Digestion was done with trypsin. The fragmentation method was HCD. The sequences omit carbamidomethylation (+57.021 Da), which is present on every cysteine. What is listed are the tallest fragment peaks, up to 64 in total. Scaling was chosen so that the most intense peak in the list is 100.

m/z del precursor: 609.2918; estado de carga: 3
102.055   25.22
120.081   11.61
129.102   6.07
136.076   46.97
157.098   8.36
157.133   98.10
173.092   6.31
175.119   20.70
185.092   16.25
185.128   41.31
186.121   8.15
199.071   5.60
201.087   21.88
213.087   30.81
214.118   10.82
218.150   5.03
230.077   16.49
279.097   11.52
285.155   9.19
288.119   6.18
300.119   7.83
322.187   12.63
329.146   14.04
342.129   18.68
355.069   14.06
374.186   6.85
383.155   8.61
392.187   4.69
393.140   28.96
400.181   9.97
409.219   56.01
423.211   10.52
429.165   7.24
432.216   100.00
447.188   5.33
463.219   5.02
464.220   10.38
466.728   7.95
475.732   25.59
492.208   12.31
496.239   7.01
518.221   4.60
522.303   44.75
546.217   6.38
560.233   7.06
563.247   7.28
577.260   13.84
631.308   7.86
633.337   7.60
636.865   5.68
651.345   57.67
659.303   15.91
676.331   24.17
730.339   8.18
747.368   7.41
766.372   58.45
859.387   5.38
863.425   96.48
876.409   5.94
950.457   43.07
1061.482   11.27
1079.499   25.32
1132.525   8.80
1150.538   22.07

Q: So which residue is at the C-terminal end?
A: Arginine, i.e. R.

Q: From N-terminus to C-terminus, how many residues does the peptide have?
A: 16 amino acid residues.

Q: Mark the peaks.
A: 175.119 y_1; 322.187 y_2; 409.219 y_3; 522.303 y_4; 651.345 y_5; 766.372 y_6; 863.425 y_7; 432.216 y_7^2+; 950.457 y_8; 475.732 y_8^2+; 1079.499 y_9; 1150.538 y_10; 185.128 b_2; 463.219 b_4; 577.260 b_5; 676.331 b_6; 747.368 b_7; 876.409 b_8; 633.337 y_5-H2O; 423.211 y_7-H2O^2+; 466.728 y_8-H2O^2+; 1061.482 y_9-H2O; 1132.525 y_10-H2O; 560.233 b_5-NH3; 659.303 b_6-NH3; 730.339 b_7-NH3; 859.387 b_8-NH3; 157.133 a_2; 157.098 internal SP-CO; 173.092 internal AE-CO; 185.092 internal SP; 201.087 internal AE; 213.087 internal PD; 214.118 internal NV; 230.077 internal DN; 279.097 internal YD; 285.155 internal NVA; 288.119 internal AES; 300.119 internal SPD; 329.146 internal DNV; 342.129 internal PDE; 393.140 internal YDN; 400.181 internal DNVA; 492.208 internal YDNV; 102.055 immonium E; 120.081 immonium F; 136.076 immonium Y

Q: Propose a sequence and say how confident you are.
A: ALYDNVAESPDELSFR [99%]

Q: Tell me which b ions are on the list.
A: b2, b4, b5, b6, b7 and b8.

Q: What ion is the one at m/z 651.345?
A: Ion y_5 is the peak at m/z 651.345: the last 5 residues (ELSFR), charge 1+.